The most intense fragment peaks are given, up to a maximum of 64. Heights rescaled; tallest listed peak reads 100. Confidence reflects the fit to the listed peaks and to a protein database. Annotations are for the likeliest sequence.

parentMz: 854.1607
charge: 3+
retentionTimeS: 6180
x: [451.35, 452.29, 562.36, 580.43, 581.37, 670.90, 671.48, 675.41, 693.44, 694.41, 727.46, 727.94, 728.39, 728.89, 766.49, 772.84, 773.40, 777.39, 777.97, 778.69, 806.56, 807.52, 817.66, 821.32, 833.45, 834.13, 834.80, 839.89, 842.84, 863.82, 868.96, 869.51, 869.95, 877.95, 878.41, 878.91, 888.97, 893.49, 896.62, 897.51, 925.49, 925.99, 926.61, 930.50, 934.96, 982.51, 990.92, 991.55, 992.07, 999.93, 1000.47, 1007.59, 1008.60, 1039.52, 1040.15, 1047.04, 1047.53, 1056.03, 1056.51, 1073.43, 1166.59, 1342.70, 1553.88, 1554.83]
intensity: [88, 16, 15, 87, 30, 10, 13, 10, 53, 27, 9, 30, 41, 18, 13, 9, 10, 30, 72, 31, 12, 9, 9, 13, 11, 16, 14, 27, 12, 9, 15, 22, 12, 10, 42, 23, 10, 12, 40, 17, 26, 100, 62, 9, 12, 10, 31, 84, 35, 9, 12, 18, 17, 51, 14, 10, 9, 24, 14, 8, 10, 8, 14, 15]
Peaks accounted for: 451.35: y1 +K[TMTpro]; 580.43: y2 +E; 693.44: y3 +L; 806.56: y4 +L; 893.49: y5 +S; 1007.59: y6 +N; 833.45: y12(2+); 896.62: b5; 671.48: b9(2+); 728.39: b10(2+) +L; 1553.88: b11 +V; 777.39: b11(2+); 834.80: b12(2+) +N; 878.41: b13(2+) +S; 991.55: b15(2+) +LL; 562.36: y2-H2O; 868.96: b13-H2O(2+); 925.49: b14-H2O(2+); 452.29: y1 M+1; 581.37: y2 M+1; 694.41: y3 M+1; 897.51: b5 M+1; 1554.83: b11 M+1
Best candidate: [TMTpro]-TYLTITDTQLVNSLLEK[TMTpro]
How sure: 90%
Precursor mass error: -2.1 ppm
Share of listed intensity explained: 46%
Bond coverage: 9 of 16
Neutral mass: 2559.460 Da
Residues the ladder does not order: T1-I5, T6-Q9

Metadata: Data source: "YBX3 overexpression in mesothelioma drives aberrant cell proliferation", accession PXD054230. The sample under study is from Homo sapiens. The proteins were cleaved with trypsin. Fragmentation by CID; spectra measured on Orbitrap Fusion Lumos. Fragment masses are of low resolution, good to about 0.5 m/z.